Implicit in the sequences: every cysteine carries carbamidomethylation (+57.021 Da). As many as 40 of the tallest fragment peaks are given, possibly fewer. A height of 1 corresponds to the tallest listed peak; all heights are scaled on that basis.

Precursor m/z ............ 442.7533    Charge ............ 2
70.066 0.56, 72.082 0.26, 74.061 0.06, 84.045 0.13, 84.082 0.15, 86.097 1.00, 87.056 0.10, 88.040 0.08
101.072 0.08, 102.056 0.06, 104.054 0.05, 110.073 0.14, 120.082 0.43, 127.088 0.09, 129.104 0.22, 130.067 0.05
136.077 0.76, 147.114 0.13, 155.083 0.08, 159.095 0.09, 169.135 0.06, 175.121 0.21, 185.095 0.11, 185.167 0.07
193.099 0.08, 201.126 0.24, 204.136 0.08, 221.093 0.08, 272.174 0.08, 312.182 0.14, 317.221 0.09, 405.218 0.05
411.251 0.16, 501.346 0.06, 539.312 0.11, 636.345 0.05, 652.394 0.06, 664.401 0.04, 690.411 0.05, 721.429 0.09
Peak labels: 86.097 (imm. L/I), 136.077 (imm. Y), 129.104 (y1-H2O), 84.082 (imm. K-NH3), 147.114 (y1), 721.429 (y7), 317.221 (y3), 204.136 (y2), 221.093 (b2), 193.099 (a2), 501.346 (y5), 405.218 (int(GYAL)), 664.401 (y6)
Top hit: YGYALLGK 90%
Modified residues: none | Formula: C43H65N9O11 | Monoisotopic mass: 883.4804 Da | Intensity explained: 44% | Cleavages seen: 6 of 7 | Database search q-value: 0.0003 | Protein: Small ribosomal subunit protein mS27 (MRPS27, Q92552) | Residues: 226-233 | Taxon: Homo sapiens | Peptide ends: one end was not made by the enzyme

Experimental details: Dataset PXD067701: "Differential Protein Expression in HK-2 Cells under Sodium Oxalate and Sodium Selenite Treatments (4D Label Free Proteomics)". organism=Homo sapiens. Human proximal tubular HK-2 cells were exposed to sodium oxalate (with sodium selenite also studied) to investigate oxalate-induced injury and ferroptosis by label-free proteomics. These runs hold untreated HK-2 cells and sodium oxalate-treated cells, three replicates each. Conditions of this sample: strain: HK-2; material: cells. The proteins had been digested by trypsin. Recorded with HCD fragmentation (instrument: Q Exactive).